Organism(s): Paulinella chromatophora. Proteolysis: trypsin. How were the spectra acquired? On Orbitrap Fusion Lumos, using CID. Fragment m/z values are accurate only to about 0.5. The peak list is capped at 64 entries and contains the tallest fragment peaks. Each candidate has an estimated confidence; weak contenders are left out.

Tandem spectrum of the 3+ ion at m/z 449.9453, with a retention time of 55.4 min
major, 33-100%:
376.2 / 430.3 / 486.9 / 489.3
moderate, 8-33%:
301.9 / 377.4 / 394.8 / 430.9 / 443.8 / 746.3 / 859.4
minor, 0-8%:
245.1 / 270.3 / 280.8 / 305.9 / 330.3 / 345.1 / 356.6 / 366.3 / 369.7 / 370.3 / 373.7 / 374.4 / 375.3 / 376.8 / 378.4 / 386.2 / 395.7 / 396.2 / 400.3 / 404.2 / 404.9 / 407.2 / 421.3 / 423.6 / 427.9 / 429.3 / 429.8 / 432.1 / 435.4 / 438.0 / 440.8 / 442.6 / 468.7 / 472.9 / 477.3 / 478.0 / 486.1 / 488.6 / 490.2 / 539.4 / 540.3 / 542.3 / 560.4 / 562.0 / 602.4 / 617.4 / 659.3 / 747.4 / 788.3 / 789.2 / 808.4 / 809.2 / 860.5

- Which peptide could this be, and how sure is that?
  RLSPYELIK[TMT6plex] (prob. 95%)

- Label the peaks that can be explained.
  * 270.3 = b2
* 301.9 = y3 2+
* 373.7 = b6 2+
* 376.2 = y1
* 430.3 = b7 2+
* 443.8 = precursor-H2O 3+
* 486.9 = b8 2+
* 489.3 = y2
* 490.2 = y2 iso1
* 602.4 = y3
* 746.3 = b6
* 747.4 = b6 iso1
* 859.4 = b7
* 860.5 = b7 iso1

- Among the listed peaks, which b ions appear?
  b2, b6, b7 and b8.